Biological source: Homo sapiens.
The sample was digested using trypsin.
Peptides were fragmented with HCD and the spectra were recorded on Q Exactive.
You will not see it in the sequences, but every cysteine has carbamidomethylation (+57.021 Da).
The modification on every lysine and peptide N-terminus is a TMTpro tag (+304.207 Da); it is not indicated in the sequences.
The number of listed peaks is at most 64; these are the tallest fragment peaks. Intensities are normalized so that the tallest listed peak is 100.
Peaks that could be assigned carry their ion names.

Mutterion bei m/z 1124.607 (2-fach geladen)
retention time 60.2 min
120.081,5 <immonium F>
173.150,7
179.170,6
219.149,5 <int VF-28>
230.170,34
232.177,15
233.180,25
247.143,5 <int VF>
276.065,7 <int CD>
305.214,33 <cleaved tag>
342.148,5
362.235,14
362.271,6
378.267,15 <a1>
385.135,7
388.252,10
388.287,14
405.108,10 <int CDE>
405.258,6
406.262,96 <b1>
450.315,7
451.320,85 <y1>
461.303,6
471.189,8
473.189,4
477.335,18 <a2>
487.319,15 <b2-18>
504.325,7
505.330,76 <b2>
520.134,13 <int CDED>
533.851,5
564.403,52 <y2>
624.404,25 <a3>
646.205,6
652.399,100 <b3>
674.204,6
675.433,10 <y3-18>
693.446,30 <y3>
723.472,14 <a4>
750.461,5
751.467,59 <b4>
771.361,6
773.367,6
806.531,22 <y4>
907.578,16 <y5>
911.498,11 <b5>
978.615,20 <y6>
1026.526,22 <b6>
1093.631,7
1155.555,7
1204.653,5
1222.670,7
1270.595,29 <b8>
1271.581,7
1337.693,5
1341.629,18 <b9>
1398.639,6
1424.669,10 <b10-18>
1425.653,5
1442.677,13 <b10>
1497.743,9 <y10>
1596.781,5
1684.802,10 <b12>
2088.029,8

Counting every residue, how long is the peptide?
The peptide has 14 residues.

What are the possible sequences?
TVFVCDEDATLELK
Match confidence: very strong
Close rivals: none